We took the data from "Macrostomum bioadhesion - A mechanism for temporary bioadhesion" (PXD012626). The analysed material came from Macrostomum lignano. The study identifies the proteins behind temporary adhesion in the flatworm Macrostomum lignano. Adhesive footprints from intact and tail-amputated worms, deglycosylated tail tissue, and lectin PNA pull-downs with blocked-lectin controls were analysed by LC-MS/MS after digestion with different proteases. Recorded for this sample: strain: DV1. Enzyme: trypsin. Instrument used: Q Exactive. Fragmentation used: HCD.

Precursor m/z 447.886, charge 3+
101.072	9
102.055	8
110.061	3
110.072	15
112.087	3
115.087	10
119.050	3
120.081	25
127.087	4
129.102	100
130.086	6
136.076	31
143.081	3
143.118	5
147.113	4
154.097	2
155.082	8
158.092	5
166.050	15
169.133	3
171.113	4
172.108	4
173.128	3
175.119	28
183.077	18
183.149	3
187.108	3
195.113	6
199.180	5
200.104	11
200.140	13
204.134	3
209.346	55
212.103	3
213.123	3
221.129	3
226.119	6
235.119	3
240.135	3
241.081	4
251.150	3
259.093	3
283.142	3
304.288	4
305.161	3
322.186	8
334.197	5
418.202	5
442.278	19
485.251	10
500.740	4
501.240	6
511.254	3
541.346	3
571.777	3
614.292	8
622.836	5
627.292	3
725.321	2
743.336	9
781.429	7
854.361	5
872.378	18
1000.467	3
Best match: AQAAKEEEYFR
Probability: 99%
Lower-ranked matches: -
Modifications: none
Formula: C59H88N16O20
Share of listed intensity explained: 37%
Measured neutral mass: 1340.636 Da
Residues whose order the peaks leave open: A1-Q2
Fragment ions:
y1: 175.119
y2: 322.186
y3: 485.251
y4: 614.292
y5: 743.336
y6: 872.378
y7: 1000.467
y7^2+: 500.740
y9^2+: 571.777
b2: 200.104
y1-NH3: 158.092
y2-NH3: 305.161
y5-H2O: 725.321
y6-H2O: 854.361
y10-NH3^2+: 627.292
b2-NH3: 183.077
a2: 172.108
imm. Q: 101.072
imm. E: 102.055
imm. R-NH3: 112.087
imm. F: 120.081
imm. Y: 136.076